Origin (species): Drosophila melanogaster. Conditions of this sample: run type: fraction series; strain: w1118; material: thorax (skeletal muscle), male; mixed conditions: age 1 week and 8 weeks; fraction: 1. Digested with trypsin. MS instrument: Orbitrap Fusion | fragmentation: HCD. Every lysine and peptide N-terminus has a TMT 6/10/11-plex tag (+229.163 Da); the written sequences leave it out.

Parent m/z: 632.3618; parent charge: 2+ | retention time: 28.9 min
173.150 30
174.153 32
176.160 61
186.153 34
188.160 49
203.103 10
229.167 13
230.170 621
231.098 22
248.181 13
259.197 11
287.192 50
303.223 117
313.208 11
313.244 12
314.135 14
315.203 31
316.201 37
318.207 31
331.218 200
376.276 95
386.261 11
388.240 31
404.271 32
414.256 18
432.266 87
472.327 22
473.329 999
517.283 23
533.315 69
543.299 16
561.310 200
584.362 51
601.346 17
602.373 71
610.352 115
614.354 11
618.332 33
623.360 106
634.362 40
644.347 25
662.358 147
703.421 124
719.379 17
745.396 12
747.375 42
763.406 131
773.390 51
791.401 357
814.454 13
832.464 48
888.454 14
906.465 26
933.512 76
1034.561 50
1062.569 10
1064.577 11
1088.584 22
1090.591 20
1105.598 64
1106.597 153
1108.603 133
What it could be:
1) TTETEPK (prob. 99%)
Mods: only the fixed ones; Calculated mass: 1262.7124 Da; Precursor error: -2.6 ppm; Matched intensity: 75%; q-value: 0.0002; From protein: Elongation factor 1-alpha 2 (eEF1alpha2, P05303); Order not fixed by the main ion series: none
Fragment annotation:
203.103  int. TE-CO
230.170  tag ion
231.098  int. TE
303.223  a1
331.218  b1
376.276  y1
404.271  a2
414.256  b2-H2O
432.266  b2
473.329  y2
533.315  a3
543.299  b3-H2O
561.310  b3
584.362  y3-H2O
602.373  y3
623.360  prec-H2O^2+
634.362  a4
644.347  b4-H2O
662.358  b4
703.421  y4
763.406  a5
773.390  b5-H2O
791.401  b5
814.454  y5-H2O
832.464  y5
888.454  b6
933.512  y6